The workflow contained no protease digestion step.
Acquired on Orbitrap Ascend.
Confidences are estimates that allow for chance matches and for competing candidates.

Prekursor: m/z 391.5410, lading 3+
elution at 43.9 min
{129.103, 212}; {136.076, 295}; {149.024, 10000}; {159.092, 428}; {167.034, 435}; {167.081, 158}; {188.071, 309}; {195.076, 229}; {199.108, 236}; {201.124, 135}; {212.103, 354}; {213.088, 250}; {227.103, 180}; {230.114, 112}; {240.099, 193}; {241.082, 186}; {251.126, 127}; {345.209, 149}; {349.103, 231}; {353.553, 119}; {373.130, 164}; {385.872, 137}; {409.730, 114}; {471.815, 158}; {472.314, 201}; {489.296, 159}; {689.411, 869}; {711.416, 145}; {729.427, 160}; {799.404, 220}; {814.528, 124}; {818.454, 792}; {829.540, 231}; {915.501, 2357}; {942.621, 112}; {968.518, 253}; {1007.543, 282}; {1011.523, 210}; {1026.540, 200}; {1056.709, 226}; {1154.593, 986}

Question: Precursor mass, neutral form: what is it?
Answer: 1171.601 Da, where the mass equals 3 times (m/z − 1.00728).

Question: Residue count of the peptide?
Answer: A total of 9 residues.

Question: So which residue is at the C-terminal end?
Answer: Residue: tryptophan (W).

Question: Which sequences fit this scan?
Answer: QEPESIRKW
Reliability: confident

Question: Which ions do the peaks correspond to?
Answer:
| m/z | ion |
|---|---|
| 159.092 | W immonium |
| 230.114 | a2 |
| 240.099 | b2-H2O |
| 241.082 | b2-NH3 |
| 345.209 | y5++ |
| 409.730 | y6++ |
| 489.296 | y3 |
| 689.411 | y5 |
| 711.416 | int PESIRK |
| 818.454 | y6 |
| 915.501 | y7 |
| 968.518 | b8 |
| 1026.540 | y8-H2O |

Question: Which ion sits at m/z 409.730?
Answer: m/z 409.730, ion y6++, the last 6 residues (ESIRKW), charge 2+.

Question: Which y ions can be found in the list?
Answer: y3, y5, y6 and y7.

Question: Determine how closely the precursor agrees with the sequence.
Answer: Theory gives m/z 391.5401; the error is then +2.2 ppm.